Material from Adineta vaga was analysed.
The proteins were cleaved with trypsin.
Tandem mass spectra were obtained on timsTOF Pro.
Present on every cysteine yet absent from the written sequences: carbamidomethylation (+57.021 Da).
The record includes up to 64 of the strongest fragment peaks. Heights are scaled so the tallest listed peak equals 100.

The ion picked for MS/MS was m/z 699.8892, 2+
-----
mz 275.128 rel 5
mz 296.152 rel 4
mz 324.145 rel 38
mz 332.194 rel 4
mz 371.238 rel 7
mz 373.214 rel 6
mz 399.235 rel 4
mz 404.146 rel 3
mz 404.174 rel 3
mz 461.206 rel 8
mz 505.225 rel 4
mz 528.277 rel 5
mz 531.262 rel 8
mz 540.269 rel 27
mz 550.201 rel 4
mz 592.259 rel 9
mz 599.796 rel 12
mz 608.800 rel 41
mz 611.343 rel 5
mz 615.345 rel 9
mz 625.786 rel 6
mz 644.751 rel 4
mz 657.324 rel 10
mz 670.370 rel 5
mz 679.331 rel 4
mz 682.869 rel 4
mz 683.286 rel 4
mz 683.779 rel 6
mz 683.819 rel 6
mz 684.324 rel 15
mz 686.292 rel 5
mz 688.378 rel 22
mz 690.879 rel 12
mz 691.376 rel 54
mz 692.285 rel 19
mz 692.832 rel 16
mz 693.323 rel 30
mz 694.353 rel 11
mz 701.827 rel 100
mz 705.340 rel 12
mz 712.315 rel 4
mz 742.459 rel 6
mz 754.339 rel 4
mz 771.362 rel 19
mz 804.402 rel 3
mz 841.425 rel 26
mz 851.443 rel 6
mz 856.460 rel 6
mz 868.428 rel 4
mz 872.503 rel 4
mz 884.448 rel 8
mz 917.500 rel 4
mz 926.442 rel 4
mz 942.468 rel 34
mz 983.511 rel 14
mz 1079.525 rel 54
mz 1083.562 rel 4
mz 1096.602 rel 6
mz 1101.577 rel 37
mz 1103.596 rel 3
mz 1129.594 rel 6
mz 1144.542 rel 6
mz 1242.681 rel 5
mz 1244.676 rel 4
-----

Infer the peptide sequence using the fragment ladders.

The precursor at m/z 699.8892 with charge 2+ has a neutral mass of 1397.764 Da.

y ladder as read from the C-terminus, with water plus a proton (19.018) as the base:
y(n) 742.459: +723.441 = a gap (residues unknown)
y(n) 1129.594: +387.135 = a gap (residues unknown)
y(n) 1242.681: +113.087 = L/I
End of the y ladder to MH+: 156.09 = R

The b-ion series, read from the N-terminus, with a start of 1.007 (one proton):
b(n) 399.235: +398.228 = a gap (residues unknown)
b(n) 528.277: +129.042 = E
b(n) 657.324: +129.047 = E
b(n) 771.362: +114.038 = N
b(n) 884.448: +113.086 = L/I
b(n) 983.511: +99.063 = V
b(n) 1096.602: +113.091 = L/I
From the final b ion to the whole peptide (MH+ minus water): 284.16 = maybe Q + R; order not shown

b 399.235 plus y 1129.594 differs from the neutral mass plus two protons by 129.05 = E

These steps get as far as RLEEENLVL[284.16], leaving the gaps open. L = Leu or Ile.

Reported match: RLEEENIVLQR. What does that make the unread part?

284.16: QR, 284.160 by calculation
Whole peptide: calculated 1397.763 Da, measured 1397.764.

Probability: 99%
Interpreted peaks:
m/z 371.24: a3
m/z 399.24: b3
m/z 528.28: b4
m/z 657.32: b5
m/z 690.88: prec-18^2
m/z 691.38: prec-17^2
m/z 742.46: y6
m/z 754.34: b6-17
m/z 771.36: b6
m/z 884.45: b7
m/z 983.51: b8
m/z 1096.60: b9
m/z 1129.59: y9
m/z 1242.68: y10